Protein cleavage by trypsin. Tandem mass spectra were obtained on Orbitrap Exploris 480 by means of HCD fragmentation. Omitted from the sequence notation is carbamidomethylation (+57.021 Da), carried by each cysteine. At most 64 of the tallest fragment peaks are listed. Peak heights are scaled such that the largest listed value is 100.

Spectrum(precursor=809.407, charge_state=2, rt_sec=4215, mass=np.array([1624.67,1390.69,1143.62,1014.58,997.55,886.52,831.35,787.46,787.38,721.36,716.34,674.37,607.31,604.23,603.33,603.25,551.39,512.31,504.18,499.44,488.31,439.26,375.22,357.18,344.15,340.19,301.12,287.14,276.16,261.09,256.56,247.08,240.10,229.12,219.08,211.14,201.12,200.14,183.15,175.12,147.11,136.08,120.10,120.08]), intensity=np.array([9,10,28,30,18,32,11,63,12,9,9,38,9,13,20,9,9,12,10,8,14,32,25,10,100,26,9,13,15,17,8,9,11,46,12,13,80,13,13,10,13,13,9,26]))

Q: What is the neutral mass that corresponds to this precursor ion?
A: Subtract 1.00728 from the m/z and multiply the result by 2: 1616.799 Da.

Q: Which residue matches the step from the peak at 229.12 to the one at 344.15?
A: A difference of 115.03 is observed; it matches aspartate (D), residue mass 115.03.

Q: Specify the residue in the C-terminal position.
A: The residue is lysine (K).

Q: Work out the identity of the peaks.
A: 147.11 y1 +K | 276.16 y2 +E | 375.22 y3 +V | 488.31 y4 +I | 603.33 y5 +D | 674.37 y6 +A | 787.46 y7 +I | 886.52 y8 +V | 1014.58 y9 +Q | 1143.62 y10 +E | 229.12 b2 +DL | 344.15 b3 +D | 604.23 b5 +ME | 831.35 b7 +QV | 997.55 y9-NH3 | 201.12 a2 | 219.08 int(DM-CO) | 247.08 int(DM) | 261.09 int(ME) | 357.18 int(EQV) | 504.18 int(DMEQ)

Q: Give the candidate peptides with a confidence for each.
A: DLDMEQVIADIVEK [confident]